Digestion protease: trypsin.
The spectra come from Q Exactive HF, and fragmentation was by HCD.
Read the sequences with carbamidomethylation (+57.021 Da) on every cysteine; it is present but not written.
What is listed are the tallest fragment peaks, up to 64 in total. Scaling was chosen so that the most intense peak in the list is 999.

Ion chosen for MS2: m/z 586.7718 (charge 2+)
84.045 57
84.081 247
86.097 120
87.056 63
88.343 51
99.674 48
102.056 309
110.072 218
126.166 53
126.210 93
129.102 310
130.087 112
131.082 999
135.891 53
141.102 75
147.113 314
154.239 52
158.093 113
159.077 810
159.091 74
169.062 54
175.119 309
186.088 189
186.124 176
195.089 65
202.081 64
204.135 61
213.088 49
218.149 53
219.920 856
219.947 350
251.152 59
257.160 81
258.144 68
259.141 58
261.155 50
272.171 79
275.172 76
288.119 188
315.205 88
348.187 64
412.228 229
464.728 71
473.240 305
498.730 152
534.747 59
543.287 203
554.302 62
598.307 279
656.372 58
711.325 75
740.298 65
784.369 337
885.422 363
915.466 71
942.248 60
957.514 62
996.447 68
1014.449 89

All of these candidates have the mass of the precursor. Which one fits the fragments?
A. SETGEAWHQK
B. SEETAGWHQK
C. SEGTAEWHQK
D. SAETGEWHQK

D; SAETGEWHQK.

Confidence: very high, 99%
Fragment ions: 131.082 [a2] | 159.077 [b2] | 885.422 [y7] | 784.369 [y6] | 147.113 [y1] | 129.102 [y1-H2O] | 102.056 [immonium E] | 598.307 [y4] | 84.081 [immonium K-NH3] | 412.228 [y3] | 110.072 [immonium H] | 288.119 [b3] | 498.730 [y8-H2O++] | 130.087 [y1-NH3] | 1014.449 [y8] | 257.160 [y2-H2O] | 275.172 [y2] | 159.091 [immonium W] | 258.144 [y2-NH3] | 996.447 [y8-H2O] | 534.747 [y9-NH3++] | 84.045 [immonium E-H2O]